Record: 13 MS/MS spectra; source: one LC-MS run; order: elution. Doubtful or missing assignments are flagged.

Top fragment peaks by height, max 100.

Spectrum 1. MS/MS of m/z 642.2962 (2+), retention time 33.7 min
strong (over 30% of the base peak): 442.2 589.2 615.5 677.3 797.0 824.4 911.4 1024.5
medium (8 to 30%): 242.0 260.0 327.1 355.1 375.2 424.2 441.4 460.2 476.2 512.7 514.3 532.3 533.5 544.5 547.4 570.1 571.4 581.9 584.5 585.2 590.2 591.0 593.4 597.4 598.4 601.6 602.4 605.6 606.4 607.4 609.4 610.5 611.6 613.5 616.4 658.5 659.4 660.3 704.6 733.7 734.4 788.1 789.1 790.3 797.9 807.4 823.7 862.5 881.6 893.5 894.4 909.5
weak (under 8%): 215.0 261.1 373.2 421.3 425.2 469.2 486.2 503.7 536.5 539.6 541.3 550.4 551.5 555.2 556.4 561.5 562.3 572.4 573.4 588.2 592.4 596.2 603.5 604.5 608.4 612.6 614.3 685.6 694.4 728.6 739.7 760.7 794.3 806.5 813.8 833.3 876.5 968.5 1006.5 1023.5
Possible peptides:
  (cam)-DSLSFSNTNNK (more likely than not, 65%)
  D(cam)SLSFSNTNNK (less likely, 5%)
Too few site-determining ions to place the modification firmly.
Explained peaks, assuming the first:
242.0,b2-H2O
260.0,b2
261.1,y2
355.1,b3-H2O
373.2,b3
375.2,y3
442.2,b4-H2O
460.2,b4
476.2,y4
556.4,y10^2
589.2,b5-H2O
607.4,b5
608.4,b5 M+1
660.3,y6-NH3
677.3,y6
694.4,b6
807.4,y7-NH3
824.4,y7
893.5,y8-H2O
909.5,b8
911.4,y8
1023.5,b9
1024.5,y9

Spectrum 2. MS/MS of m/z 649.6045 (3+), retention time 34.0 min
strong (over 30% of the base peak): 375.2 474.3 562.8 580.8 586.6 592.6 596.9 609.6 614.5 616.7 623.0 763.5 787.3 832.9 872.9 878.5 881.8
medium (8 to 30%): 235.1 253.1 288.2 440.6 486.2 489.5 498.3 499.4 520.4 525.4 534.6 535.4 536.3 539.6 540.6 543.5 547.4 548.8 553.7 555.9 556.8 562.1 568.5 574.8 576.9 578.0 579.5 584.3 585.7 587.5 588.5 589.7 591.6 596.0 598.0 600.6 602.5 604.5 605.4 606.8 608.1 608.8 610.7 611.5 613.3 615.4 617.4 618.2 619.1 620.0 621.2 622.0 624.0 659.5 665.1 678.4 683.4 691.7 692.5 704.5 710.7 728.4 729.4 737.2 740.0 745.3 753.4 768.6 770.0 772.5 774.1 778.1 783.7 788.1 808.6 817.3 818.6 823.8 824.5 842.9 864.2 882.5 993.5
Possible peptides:
  AIEKGC(cam)S(ph)QDDEC(cam)VSLR (highly likely, 95%)
Chemical formula: C73H124N23O33PS2; Bonds covered: 10 of 15
Explained peaks:
288.2,y2
375.2,y3
474.3,y4
592.6,b10^2
616.7,parent-H3PO4^3
659.5,b6
728.4,b7-H3PO4 or b12-H2O^2
753.4,y12^2
763.5,y6
787.3,b13^2
817.3,y13^2
832.9,y14-H3PO4^2
878.5,y7
881.8,y14^2
993.5,y8

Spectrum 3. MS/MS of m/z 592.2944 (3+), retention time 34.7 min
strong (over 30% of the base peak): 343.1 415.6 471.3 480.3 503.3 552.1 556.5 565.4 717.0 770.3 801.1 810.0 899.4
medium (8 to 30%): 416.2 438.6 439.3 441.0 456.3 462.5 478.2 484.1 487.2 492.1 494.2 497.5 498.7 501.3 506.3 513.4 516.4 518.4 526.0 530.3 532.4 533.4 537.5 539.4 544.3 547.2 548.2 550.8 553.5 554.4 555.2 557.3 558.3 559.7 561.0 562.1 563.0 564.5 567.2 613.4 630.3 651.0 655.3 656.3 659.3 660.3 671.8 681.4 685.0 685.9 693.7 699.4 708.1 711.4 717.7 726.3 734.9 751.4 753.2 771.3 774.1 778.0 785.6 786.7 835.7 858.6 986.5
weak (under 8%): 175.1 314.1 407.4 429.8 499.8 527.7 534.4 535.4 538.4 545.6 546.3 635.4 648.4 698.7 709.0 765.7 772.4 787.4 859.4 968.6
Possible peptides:
  RADQLADESLES(fo)TRR (about even, 60%)
  RADQLADESLEST(fo)RR (less likely, 30%)
Too few site-determining ions to place the modification firmly.
Explained peaks, assuming the first:
175.1,y1
314.1,y2-NH3
343.1,b3
438.6,y7^2
471.3,b4
494.2,b9^2 or y8-H2O^2
503.3,y8^2
530.3,y4-NH3
547.2,y4
548.2,y4 M+1
561.0,y9^2
567.2,b5-NH3
655.3,b6
656.3,b6 M+1
659.3,y5-NH3
660.3,y5-NH3 M+1
717.0,y12^2
770.3,b7
771.3,b7 M+1
801.1,b14^2
810.0,y14^2
899.4,b8
986.5,b9

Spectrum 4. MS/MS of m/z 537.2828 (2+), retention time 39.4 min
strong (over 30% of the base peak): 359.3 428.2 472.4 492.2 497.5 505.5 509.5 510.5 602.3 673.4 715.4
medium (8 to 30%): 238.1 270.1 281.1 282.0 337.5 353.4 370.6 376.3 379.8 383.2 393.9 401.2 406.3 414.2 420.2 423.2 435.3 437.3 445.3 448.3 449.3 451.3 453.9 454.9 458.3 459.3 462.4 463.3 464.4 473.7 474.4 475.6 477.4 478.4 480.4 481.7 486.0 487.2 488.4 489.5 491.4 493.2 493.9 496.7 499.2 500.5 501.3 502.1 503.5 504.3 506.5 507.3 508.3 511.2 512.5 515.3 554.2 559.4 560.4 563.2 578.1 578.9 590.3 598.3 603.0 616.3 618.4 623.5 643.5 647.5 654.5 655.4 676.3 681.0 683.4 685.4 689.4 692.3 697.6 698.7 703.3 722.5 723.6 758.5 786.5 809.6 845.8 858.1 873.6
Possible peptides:
  (fo)-ASTLASGVPSR (more likely than not, 75%)
  AS(fo)TLASGVPSR (less likely, 10%)
  AST(fo)LASGVPSR (less likely, 5%)
Too few site-determining ions to place the modification firmly.
Explained peaks, assuming the first:
359.3,y3
383.2,b4-H2O
401.2,b4
458.3,y4
472.4,b5
515.3,y5
559.4,b6
602.3,y6
616.3,b7
673.4,y7
715.4,b8
786.5,y8

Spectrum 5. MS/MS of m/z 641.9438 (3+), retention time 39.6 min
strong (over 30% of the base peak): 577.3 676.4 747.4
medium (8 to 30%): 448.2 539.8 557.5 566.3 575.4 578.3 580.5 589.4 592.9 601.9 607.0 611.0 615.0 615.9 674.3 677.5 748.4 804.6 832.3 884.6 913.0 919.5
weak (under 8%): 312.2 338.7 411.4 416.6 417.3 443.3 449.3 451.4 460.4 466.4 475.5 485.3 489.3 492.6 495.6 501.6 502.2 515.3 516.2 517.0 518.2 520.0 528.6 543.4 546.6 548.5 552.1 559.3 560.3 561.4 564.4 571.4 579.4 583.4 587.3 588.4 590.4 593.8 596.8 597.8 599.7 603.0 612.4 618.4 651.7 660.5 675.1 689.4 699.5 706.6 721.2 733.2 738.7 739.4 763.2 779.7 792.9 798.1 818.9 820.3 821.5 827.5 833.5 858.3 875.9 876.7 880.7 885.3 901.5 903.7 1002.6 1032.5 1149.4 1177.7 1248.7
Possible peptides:
  VGC(cam)DREDST(fo)EAVEC(cam)LR (more likely than not, 65%)
  VGC(cam)DREDS(fo)TEAVEC(cam)LR (less likely, 25%)
Too few site-determining ions to place the modification firmly.
Explained peaks, assuming the first:
448.2,y3
449.3,y3 M+1
577.3,y4
578.3,y4 M+1
580.5,b10-H2O^2
588.4,b5
589.4,b10^2
615.9,b11-H2O^2
674.3,b12^2
676.4,y5
677.5,y5 M+1
747.4,y6
748.4,y6 M+1
804.6,y13^2
832.3,b7
884.6,y14^2
913.0,y15^2
919.5,b8

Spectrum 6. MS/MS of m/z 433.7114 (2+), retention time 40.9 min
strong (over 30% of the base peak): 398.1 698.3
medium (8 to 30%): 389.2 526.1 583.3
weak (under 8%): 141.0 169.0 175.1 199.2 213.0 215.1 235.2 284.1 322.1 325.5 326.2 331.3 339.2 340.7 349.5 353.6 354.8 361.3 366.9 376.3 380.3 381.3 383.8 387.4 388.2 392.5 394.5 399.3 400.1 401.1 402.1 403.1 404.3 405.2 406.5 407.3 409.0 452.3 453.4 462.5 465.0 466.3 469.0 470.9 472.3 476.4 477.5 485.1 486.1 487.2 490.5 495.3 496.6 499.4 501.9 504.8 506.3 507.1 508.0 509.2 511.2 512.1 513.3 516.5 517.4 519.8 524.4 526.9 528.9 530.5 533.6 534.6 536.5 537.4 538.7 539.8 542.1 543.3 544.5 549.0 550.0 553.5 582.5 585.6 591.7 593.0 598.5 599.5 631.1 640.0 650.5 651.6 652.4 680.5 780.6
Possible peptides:
  APN(deam)GGFFR (almost certain, 99%)
Chemical formula: C40H55N11O11; Bonds covered: 6 of 7; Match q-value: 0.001
Explained peaks:
141.0,a2
169.0,b2
175.1,y1
284.1,b3
322.1,y2
389.2,y7-H2O^2
398.1,b5
399.3,b5 M+1
526.1,y4
583.3,y5
698.3,y6

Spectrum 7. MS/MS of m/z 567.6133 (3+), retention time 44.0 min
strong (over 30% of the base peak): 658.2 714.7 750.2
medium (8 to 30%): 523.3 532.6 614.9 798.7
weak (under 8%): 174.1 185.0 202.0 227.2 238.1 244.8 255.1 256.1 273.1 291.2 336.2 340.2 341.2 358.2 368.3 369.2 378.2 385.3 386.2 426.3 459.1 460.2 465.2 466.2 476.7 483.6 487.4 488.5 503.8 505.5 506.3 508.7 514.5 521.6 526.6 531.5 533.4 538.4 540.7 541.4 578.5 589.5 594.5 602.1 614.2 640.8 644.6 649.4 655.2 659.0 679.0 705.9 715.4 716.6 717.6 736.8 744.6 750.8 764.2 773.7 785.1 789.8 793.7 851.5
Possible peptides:
  NSAISFDN(deam)SGIQYRK (highly likely, 95%)
Chemical formula: C73H113N21O26; Bonds covered: 8 of 14; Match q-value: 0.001
Explained peaks:
185.0,b2-NH3
202.0,b2
255.1,b3-H2O
273.1,b3
386.2,b4
466.2,y3
483.6,y8^2
532.6,y9-H2O^2 or y9-NH3^2
541.4,y9^2
614.9,y10^2
649.4,y11-H2O^2
658.2,y11^2
714.7,y12^2
750.2,y13^2
851.5,y7

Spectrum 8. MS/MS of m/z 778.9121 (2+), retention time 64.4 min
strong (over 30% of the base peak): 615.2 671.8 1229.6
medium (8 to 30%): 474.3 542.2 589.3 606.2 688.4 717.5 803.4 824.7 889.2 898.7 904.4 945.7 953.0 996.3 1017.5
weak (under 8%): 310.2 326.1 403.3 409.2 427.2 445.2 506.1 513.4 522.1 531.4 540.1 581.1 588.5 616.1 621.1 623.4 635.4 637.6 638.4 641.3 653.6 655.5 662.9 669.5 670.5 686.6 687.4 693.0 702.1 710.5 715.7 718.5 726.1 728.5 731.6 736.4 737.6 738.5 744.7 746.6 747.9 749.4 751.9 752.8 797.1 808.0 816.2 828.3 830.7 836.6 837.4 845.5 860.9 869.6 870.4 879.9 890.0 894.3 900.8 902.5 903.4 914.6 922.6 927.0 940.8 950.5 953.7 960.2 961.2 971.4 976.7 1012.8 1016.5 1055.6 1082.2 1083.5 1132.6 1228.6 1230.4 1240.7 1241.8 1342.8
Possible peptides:
  ITIPDLTDVN(deam)AIDR (almost certain, 99%)
Chemical formula: C67H113N17O25; Bonds covered: 10 of 13; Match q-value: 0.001
Explained peaks:
310.2,b3-H2O
403.3,y3
474.3,y4
589.3,y5
615.2,y11^2
635.4,b6-H2O
671.8,y12^2
688.4,y6
736.4,b7-H2O
803.4,y7
869.6,b8
904.4,y8
950.5,b9-H2O
1017.5,y9
1132.6,y10
1229.6,y11
1342.8,y12

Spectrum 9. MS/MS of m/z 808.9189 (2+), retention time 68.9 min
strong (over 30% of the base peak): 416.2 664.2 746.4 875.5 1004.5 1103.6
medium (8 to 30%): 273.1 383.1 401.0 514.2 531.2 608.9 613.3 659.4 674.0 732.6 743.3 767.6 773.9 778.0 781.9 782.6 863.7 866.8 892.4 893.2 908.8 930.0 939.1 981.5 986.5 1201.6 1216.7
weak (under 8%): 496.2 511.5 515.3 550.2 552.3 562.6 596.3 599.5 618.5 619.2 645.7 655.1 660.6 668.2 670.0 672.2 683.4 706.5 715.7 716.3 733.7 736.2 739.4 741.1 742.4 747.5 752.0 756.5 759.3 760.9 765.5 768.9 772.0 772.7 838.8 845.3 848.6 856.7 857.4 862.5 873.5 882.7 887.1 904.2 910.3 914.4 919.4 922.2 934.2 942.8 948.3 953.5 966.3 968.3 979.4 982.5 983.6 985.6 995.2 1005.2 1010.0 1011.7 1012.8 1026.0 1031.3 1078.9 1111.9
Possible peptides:
  (fo)-MLQLVEESKDAGIR (about even, 45%)
Explained peaks:
273.1,b2
383.1,b3-H2O
401.0,b3
416.2,y4
496.2,b4-H2O
514.2,b4
515.3,b4 M+1
531.2,y5
596.3,b5-NH3
608.9,y11^2
613.3,b5
659.4,y6
660.6,y6 M+1
742.4,b6
746.4,y7
747.5,y7 M+1
875.5,y8
986.5,y9-H2O
1004.5,y9
1103.6,y10
1201.6,b10
1216.7,y11

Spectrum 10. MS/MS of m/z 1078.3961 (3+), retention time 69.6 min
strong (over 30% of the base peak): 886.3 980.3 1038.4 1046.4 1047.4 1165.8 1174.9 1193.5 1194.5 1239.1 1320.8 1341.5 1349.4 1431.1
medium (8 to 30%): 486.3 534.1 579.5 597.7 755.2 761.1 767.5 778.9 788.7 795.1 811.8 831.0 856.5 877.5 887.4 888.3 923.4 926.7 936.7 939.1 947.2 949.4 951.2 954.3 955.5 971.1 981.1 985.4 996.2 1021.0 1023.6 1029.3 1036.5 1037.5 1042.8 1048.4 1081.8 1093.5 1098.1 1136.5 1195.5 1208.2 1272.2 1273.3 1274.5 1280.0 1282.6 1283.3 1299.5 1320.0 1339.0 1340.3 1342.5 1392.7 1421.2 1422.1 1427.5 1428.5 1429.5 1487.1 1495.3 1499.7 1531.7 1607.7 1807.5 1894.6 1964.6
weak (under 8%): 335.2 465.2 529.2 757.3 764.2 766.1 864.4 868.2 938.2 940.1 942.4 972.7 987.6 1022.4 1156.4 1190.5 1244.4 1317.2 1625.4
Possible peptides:
  DEEYGYEC(cam)LDGKDC(cam)ASFFC(cam)C(cam)FEDC(cam)R as its M+1 isotope (almost certain, 99%)
Chemical formula: C134H186N34O50S5; Bonds covered: 9 of 24; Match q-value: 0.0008
Explained peaks:
335.2,y2
757.3,b6
778.9,b13-H2O^2
886.3,y6 or b7
942.4,y14-H2O^2
951.2,y14^2
980.3,y15^2
1029.3,y7-NH3 or b8-NH3
1037.5,y16^2
1046.4,y7
1047.4,y7 M+1
1193.5,y8
1194.5,y8 M+1
1274.5,b10
1320.0,y20^2
1421.2,y22-H2O^2
1427.5,y10
1428.5,y10 M+1

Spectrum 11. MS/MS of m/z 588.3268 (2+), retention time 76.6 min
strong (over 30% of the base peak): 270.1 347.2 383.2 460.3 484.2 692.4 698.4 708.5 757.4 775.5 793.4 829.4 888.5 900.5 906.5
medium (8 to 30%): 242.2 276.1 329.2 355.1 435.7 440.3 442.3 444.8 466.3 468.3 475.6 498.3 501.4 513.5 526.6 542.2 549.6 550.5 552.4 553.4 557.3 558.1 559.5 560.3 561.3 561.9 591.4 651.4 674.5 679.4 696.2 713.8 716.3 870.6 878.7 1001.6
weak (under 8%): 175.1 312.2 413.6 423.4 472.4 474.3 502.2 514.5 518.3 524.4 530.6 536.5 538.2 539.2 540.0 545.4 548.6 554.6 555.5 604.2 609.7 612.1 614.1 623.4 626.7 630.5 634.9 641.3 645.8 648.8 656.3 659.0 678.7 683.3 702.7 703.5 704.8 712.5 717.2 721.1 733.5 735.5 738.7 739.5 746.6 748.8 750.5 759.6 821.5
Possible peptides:
  (fo)-GAILTTMLATR (highly likely, 90%)
Chemical formula: C50H90N14O16S; Bonds covered: 8 of 10; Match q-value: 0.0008
Explained peaks:
175.1,y1
242.2,a3
270.1,b3
276.1,y2
329.2,y3-H2O
347.2,y3
383.2,b4
442.3,y4-H2O
460.3,y4
466.3,b5-H2O
484.2,b5
557.3,a6
591.4,y5
692.4,y6
716.3,b7
717.2,b7 M+1
793.4,y7
829.4,b8
900.5,b9
906.5,y8
1001.6,b10

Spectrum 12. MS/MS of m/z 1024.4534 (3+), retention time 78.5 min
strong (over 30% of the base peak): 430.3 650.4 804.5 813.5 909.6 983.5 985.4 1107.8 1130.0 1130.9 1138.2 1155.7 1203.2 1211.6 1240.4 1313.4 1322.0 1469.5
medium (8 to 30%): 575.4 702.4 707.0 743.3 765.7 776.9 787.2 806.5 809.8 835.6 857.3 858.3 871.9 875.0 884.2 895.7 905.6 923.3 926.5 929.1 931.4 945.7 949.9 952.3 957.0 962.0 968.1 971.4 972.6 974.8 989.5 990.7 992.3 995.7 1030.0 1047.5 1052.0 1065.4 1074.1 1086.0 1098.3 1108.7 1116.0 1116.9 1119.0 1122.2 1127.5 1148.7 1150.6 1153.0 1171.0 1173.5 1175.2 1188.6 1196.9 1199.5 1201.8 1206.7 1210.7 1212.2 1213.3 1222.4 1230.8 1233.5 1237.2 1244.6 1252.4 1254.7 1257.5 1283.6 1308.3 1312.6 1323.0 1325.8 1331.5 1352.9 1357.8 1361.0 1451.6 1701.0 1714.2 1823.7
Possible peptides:
  PEDGVSGTDFDYSVSNFVDNLYGYPEGK (highly likely, 90%)
Chemical formula: C137H191N31O50; Bonds covered: 10 of 27; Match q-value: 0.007; Specificity: one end was not made by the enzyme
Explained peaks:
430.3,y4
650.4,y6
743.3,b8
813.5,y7
858.3,b9
909.6,b17^2
926.5,y8
1107.8,y19^2
1130.0,b21^2
1155.7,y10
1211.6,b22^2
1240.4,b23^2
1254.7,y11
1283.6,b12
1322.0,b24^2
1451.6,b14-H2O

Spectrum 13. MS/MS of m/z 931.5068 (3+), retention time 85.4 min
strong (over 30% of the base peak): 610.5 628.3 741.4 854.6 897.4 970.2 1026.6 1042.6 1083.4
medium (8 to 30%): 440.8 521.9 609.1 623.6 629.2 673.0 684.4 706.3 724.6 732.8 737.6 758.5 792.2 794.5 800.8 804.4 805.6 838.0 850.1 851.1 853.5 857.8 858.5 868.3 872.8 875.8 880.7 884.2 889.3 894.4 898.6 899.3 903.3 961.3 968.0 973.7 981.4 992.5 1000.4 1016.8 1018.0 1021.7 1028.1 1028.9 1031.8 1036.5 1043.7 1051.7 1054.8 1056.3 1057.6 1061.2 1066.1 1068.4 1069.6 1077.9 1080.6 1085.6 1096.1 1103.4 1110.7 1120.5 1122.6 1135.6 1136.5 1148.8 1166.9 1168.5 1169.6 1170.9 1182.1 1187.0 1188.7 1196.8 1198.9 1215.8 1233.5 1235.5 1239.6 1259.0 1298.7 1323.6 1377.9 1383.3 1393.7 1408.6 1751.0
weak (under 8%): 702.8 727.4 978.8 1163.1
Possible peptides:
  (fo)-ELNNEILGPVVQFLGVPYATPPLGAR (about even, 40%)
Explained peaks:
521.9,y10^2
610.5,y6
628.3,b5
629.2,b5 M+1
741.4,b6 or b13^2
854.6,b7
970.2,y19^2
1026.6,y20^2
1042.6,y10
1043.7,y10 M+1
1083.4,y21^2
1198.9,y12
1751.0,b16

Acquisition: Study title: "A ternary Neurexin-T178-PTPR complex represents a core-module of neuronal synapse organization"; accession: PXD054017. Species listed for the study: Mus musculus and Rattus norvegicus. Conditions of this sample: material: brain membrane fraction; treatment: affinity purification with anti-GBRA1; method: Orbitrap Elite, CID top10. Enzymatic digestion was performed using trypsin. Expect fragment mass errors of up to 0.5 m/z.